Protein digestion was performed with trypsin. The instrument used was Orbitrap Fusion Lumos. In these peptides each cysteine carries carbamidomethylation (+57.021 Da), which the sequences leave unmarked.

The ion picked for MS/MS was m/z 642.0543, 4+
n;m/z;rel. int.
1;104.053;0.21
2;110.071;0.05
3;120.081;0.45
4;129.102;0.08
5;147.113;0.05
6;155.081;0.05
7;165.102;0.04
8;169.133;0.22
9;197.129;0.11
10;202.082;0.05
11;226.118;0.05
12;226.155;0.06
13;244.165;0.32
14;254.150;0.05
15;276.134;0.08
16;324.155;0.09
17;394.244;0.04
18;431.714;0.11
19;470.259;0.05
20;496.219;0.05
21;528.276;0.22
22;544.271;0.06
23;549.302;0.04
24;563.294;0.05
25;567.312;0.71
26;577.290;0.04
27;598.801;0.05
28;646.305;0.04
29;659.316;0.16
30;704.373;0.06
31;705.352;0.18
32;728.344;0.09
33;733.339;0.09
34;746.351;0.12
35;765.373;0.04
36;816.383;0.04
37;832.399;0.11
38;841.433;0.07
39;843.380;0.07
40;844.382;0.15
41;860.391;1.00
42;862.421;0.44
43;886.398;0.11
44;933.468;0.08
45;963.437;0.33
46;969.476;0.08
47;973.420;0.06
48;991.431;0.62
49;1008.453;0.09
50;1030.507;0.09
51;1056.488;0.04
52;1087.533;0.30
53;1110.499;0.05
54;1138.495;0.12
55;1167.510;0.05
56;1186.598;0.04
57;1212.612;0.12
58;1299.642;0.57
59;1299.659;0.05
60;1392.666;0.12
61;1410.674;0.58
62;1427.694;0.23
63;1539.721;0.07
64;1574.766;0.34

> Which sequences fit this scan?
RLEEMSNMFQSSGVQHHPPEPK
Match probability: 99%

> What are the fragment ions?
y1 = 147.113, y2 = 244.165, y4 = 470.259, y5 = 567.312, y6 = 704.373, y7 = 841.433, y10++ = 563.294, y11 = 1212.612, y12 = 1299.642, y13 = 1427.694, y14 = 1574.766, b4 = 528.276, b5 = 659.316, b6 = 746.351, b7 = 860.391, b8 = 991.431, b8++ = 496.219, b9 = 1138.495, y1-H2O = 129.102, y2-H2O = 226.155, y5-H2O = 549.302, y13-NH3 = 1410.674, y13-H2O++ = 705.352, b6-H2O = 728.344, b8-H2O = 973.420, a7 = 832.399, a8 = 963.437, a9 = 1110.499, internal SN = 202.082, internal FQ = 276.134, internal PPE = 324.155, Imm-M = 104.053, Imm-H = 110.071, Imm-F = 120.081